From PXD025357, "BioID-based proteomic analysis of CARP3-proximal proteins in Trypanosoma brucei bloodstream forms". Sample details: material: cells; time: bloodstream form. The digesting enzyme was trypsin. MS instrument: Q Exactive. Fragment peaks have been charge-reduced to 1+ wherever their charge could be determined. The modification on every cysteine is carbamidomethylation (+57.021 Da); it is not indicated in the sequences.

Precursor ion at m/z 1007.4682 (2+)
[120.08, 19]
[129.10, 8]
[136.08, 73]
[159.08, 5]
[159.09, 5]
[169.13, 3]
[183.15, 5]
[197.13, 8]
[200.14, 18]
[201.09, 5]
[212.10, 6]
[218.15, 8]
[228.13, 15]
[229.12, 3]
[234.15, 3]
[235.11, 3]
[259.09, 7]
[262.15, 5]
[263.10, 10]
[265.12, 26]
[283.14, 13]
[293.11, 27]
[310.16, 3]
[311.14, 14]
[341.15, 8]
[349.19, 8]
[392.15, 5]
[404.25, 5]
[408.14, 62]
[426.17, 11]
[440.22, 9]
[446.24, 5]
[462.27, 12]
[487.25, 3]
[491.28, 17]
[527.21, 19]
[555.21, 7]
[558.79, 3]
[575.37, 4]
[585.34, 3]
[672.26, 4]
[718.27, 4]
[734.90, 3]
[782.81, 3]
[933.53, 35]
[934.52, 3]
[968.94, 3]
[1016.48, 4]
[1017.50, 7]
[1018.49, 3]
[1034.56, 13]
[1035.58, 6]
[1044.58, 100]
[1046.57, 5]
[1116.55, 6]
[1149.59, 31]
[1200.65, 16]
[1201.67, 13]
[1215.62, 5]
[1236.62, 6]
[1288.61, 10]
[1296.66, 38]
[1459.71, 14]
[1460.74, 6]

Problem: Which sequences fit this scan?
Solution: YEDFYFDTPNFLLMAK
Chance of being right: 0.99
Competing matches: none close

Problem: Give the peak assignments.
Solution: 136.08: Imm-Y; 408.14: b3; 1296.66: y11; 933.53: y8; 1149.59: y10; 293.11: b2; 265.12: a2; 120.08: Imm-F; 527.21: a4; 200.14: y2-H2O; 1459.71: y12; 311.14: internal FY; 283.14: internal FY-CO; 1034.56: y9; 462.27: y4; 426.17: internal DFY; 263.10: internal DF; 349.19: y3; 129.10: y1-H2O; 218.15: y2; 555.21: b4; 212.10: internal PN; 392.15: internal EDF; 718.27: b5; 585.34: internal PNFLL; 235.11: internal DF-CO

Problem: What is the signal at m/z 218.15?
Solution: m/z 218.15 is assigned as y2, that is, the last 2 residues (AK), charge 1+.

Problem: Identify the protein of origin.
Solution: CYTH domain-containing protein (Tb10.61.1110, Q387X8), residues 35 to 50.

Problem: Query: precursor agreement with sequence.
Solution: Calc. m/z 1007.4688, error -0.6 ppm.

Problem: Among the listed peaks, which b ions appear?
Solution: b2, b3, b4 and b5.